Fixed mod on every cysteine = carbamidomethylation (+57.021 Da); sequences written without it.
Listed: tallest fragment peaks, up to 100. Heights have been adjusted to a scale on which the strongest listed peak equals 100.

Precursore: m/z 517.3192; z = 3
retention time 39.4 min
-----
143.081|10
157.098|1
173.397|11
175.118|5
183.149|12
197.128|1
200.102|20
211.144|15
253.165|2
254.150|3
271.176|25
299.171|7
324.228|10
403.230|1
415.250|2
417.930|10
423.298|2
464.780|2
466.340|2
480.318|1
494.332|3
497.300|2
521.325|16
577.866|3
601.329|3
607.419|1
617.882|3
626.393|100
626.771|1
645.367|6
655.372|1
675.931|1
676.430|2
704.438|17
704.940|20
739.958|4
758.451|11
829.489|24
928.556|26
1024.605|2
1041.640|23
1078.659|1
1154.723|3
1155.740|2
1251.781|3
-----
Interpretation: AAGVPIIVALNKIDR - confident, 99%
PTMs: none
Formula: C70H124N20O19
Calculated monoisotopic mass: 1548.9352 Da
Share of listed intensity explained: 91%
Cleavages seen: 12 of 14
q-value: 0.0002
Measured neutral mass: 1548.936 Da
Explained peaks:
b2	143.08
int. GV	157.10
y1	175.12
int. PI-CO	183.15
int. VP	197.13
b3	200.10
int. PI	211.14
int. GVP	254.15
a4	271.18
b4	299.17
int. PII	324.23
y3	403.23
y7^2+	415.25
int. VPII	423.30
y8^2+	464.78
int. PIIVA	494.33
y9^2+	521.33
y10^2+	577.87
int. PIIVAL	607.42
y11-NH3^2+	617.88
y11^2+	626.39
y5	645.37
y12^2+	675.93
y12^2+ iso1	676.43
y13^2+	704.44
y13^2+ iso1	704.94
y14^2+	739.96
y6	758.45
y7	829.49
y8	928.56
y9-NH3	1024.61
y9	1041.64
y10	1154.72
y11	1251.78

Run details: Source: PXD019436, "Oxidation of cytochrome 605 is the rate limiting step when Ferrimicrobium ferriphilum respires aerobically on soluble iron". Taxonomy: Ferrimicrobium acidiphilum DSM 19497. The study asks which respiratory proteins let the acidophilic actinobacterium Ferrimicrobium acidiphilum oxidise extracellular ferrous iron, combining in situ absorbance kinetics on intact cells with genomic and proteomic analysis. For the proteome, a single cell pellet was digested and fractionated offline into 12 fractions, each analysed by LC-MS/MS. The sample: run type: fraction series; strain: DSM 19497; material: cells; fraction: basic reverse phase fraction 03. Enzymatic digestion was performed using trypsin. Instrument and fragmentation method: Orbitrap Fusion, HCD.